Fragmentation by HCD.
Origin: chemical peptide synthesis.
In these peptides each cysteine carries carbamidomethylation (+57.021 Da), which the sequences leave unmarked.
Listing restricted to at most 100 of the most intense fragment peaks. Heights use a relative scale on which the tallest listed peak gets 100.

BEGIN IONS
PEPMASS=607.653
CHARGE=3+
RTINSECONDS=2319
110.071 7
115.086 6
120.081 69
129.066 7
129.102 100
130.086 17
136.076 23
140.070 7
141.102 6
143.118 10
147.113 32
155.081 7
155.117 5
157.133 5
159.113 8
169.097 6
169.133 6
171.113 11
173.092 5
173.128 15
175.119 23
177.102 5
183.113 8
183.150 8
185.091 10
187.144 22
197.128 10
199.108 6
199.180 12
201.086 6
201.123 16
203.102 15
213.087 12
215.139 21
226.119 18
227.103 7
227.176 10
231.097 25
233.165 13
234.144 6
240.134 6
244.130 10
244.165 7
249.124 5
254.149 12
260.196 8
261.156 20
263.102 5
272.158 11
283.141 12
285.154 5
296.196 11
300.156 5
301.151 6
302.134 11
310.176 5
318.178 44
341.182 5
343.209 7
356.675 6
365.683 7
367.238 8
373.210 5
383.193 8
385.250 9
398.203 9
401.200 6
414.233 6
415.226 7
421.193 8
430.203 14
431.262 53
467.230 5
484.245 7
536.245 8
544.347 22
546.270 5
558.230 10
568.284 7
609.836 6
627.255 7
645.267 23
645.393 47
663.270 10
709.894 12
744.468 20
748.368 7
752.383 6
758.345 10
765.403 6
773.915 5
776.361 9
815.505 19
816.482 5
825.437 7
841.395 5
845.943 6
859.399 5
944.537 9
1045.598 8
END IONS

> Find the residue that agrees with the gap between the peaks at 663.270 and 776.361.
The gap amounts to 113.091; the matching residue is leucine or isoleucine (L/I) at residue mass 113.084.

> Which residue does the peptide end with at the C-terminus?
That is lysine (K).

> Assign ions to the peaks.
{"y1-H2O": 129.102, "y1-NH3": 130.086, "y1": 147.113, "a2": 203.102, "b2-H2O": 213.087, "b2": 231.097, "y2-NH3": 244.130, "internal-AVT-H2O": 254.149, "y2": 261.156, "internal-AVT": 272.158, "internal-LGN": 285.154, "internal-EAV": 300.156, "y3-NH3": 301.151, "internal-TEA": 302.134, "y3": 318.178, "b3-H2O": 341.182, "b4-H2O": 398.203, "internal-TEAV": 401.200, "y4-NH3": 414.233, "b8-H2O²⁺": 430.203, "y4": 431.262, "y5": 544.347, "b5-H2O": 558.230, "b6-H2O": 645.267, "y6": 645.393, "b6": 663.270, "y7": 744.468, "a7": 748.368, "b14²⁺": 752.383, "b7-H2O": 758.345, "b7": 776.361, "y8": 815.505, "b8-H2O": 859.399, "y9": 944.537, "y10": 1045.598}

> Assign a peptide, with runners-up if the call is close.
* ETKGCSITEAVTILGNK (near certain, 99%)

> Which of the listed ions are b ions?
b2, b6, b7 and b14.